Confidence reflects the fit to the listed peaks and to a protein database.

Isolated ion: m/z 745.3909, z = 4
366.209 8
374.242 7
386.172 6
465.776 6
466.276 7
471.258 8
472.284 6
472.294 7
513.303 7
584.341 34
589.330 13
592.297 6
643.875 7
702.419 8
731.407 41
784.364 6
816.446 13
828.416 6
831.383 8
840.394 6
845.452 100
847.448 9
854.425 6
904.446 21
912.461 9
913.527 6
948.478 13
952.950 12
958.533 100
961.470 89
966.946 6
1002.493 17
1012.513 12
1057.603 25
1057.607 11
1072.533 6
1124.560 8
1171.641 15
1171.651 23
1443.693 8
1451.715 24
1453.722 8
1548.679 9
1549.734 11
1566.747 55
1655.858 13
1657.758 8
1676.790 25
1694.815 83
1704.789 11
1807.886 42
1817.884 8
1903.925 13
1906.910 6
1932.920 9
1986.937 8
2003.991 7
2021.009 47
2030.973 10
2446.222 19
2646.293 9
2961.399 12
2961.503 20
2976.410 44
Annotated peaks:
y3 374.242
y5 589.330
y6 702.419
y8 948.478
y13 1451.715
y14 1566.747
y15 1694.815
y16 1807.886
y16^2 904.446
y17^2 961.470
y18 2021.009
y20^2 1124.560
b5 513.303
b6 584.341
b7 731.407
b7^2 366.209
b8 845.452
b9 958.533
b10 1057.603
b11 1171.651
y4-NH3 471.258
y14-NH3 1549.734
y15-H2O 1676.790
y17-H2O 1903.925
y17-NH3^2 952.950
y18-NH3 2003.991
y18-NH3^2 1002.493
b8-NH3 828.416
Assignment: KGDVLAFNIVNIQDSSSNKDMITNNLK
Reliability: 99%
Molecular formula: C127H212N36O44S | Precursor error: +5.6 ppm | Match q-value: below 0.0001 | Source protein: Uncharacterized protein (D1632_15940, A0A3M7LA08) | Taxon: Chryseobacterium nematophagum | Stretches of unproven order: K1-L5, S15-K19, D20-M21, T23-N24, N25-K27

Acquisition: Species of origin: Chryseobacterium nematophagum. Recorded for this sample: material: culture supernatant (secreted proteins); genotype: wild type; time: overnight culture; extract: TCA precipitation. Protease used: trypsin. Data were collected on timsTOF HT.